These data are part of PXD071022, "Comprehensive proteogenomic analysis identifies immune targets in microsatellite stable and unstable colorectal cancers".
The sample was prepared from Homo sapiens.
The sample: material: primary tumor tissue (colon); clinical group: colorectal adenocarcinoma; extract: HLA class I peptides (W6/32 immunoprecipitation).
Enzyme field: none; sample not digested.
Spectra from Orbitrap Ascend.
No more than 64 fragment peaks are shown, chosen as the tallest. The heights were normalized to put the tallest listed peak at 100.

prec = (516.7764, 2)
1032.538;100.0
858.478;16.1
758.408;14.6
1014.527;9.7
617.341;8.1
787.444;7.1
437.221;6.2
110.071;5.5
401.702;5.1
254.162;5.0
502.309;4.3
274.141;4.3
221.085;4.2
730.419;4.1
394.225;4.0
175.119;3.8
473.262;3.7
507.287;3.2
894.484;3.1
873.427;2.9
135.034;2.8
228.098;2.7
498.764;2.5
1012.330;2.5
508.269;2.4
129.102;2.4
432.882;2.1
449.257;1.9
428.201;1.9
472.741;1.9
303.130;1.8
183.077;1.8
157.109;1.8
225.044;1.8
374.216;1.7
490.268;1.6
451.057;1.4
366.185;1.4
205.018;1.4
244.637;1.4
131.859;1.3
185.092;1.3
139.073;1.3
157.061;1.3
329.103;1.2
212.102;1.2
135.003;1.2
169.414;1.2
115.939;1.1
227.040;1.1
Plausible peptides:
#1 SSAGLDKAQR (0.99)
Molecular formula: C41H73N15O16 | Monoisotopic mass: 1031.5360 Da | Precursor error: +2.2 ppm | Matched intensity: 61% | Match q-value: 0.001 | Source protein: Fos-related antigen 2 (FOSL2, P15408) | Location: 234-243 | Residues whose order the peaks leave open: A8-Q9
Peak assignments:
- y1, 175.119
- y3, 374.216
- y4, 502.309
- y5, 617.341
- y6, 730.419
- y7, 787.444
- y7^2, 394.225
- y8, 858.478
- y9^2, 473.262
- b4, 303.130
- y1-18, 157.109
- b2-18, 157.061
- b3-18, 228.098
- parent-17^2, 508.269
- parent, 1032.538